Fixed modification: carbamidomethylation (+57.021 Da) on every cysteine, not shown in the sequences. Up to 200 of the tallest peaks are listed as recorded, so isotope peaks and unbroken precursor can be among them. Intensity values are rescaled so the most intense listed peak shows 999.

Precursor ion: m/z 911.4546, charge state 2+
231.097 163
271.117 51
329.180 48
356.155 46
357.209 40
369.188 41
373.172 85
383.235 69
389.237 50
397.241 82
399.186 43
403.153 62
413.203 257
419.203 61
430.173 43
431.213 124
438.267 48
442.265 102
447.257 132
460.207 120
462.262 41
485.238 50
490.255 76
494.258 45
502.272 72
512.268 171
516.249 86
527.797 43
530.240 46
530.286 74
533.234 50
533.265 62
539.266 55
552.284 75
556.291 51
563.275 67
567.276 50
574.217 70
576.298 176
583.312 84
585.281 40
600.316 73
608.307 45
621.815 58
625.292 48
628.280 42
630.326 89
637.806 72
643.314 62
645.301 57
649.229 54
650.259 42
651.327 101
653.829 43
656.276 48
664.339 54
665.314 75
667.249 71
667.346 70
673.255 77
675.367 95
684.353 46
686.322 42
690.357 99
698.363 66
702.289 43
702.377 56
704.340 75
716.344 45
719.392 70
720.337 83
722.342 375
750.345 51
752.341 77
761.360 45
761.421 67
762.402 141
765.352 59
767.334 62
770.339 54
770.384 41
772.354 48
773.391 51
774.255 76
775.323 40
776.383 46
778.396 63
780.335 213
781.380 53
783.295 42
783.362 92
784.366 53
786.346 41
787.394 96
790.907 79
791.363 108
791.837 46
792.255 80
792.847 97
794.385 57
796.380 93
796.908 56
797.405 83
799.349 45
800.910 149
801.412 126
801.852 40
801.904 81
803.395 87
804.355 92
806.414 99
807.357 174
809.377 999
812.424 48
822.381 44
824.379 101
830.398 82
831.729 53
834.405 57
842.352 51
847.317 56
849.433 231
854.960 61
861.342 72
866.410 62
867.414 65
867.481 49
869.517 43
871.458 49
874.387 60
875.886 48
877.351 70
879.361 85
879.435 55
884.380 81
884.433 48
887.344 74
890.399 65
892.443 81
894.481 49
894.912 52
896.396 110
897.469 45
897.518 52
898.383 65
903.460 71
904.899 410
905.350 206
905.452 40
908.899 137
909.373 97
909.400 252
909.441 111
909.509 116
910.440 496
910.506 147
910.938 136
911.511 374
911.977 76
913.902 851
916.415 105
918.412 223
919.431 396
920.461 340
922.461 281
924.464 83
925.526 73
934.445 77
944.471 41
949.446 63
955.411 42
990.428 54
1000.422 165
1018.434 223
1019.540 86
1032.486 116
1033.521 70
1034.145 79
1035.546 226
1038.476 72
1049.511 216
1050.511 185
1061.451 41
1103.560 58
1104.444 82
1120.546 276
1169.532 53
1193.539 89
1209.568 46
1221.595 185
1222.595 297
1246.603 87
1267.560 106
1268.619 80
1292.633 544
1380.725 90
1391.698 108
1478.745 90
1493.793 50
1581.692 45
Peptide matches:
  TELSVATAEASSVSDNLK	very high, 99%
Molecular formula: C75H128N20O32
Calculated monoisotopic mass: 1820.9004 Da
Share of listed intensity explained: 19%
Bond coverage: 12 of 17
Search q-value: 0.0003
Measured neutral mass: 1820.895 Da
Order not shown by the fragments: T1-E2, S14-K18
Assignments:
| m/z | ion |
|---|---|
| 576.298 | y5 |
| 675.367 | y6 |
| 762.402 | y7 |
| 849.433 | y8 |
| 920.461 | y9 |
| 1049.511 | y10 |
| 1120.546 | y11 |
| 1221.595 | y12 |
| 1292.633 | y13 |
| 1391.698 | y14 |
| 1478.745 | y15 |
| 231.097 | b2 |
| 431.213 | b4 |
| 530.286 | b5 |
| 1246.603 | b13 |
| 357.209 | y3-NH3 |
| 1032.486 | y10-NH3 |
| 516.249 | y10-H2O^2+ |
| 413.203 | b4-H2O |
| 512.268 | b5-H2O |
| 583.312 | b6-H2O |
| 684.353 | b7-H2O |
| 884.433 | b9-H2O |
| 373.172 | internal ATAE |
| 1050.511 | y10 isotope |

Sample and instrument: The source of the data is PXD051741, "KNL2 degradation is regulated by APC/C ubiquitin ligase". The sample originates from Arabidopsis thaliana. Recorded for this sample: extract: IgG bead affinity purification, in-gel tryptic digest. Proteolysis was carried out with trypsin. Acquired on maXis.